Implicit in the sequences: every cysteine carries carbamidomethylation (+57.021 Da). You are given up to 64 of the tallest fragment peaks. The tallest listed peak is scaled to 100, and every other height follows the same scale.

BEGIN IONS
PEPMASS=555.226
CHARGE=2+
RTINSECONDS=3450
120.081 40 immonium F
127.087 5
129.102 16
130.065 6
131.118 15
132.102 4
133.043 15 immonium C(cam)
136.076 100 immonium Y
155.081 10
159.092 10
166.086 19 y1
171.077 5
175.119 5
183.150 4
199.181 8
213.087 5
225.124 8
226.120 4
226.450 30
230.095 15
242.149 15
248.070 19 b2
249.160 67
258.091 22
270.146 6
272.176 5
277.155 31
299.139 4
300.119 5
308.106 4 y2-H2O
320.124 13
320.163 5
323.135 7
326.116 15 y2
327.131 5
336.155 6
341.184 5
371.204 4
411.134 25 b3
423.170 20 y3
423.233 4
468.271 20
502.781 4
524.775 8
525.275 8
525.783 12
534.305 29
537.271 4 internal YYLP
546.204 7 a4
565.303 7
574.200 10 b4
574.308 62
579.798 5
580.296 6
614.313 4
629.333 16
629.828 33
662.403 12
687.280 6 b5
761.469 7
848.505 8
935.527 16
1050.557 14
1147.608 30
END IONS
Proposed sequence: SCYYLPCF
Match confidence: 0.99
Formula: C51H68N10O14S2
Theoretical neutral mass: 1108.4358 Da
Intensity explained: 30%
Bonds covered: 6 of 7
Source protein: Metalloproteinase inhibitor 3 (TIMP3, P35625)
Precursor neutral mass: 1108.437 Da
Cleavage: one end was not made by the enzyme

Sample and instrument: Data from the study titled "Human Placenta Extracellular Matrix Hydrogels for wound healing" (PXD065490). Sample from Homo sapiens. The study develops injectable hydrogels from decellularized human placental extracellular matrix, with and without tannic acid crosslinking, for wound healing. Proteomics was used to characterise the protein content of the decellularized placental matrix; the runs form no compared groups. The sample: material: decellularized placental extracellular matrix. The digest was prepared with trypsin. MS used: Orbitrap Exploris 480.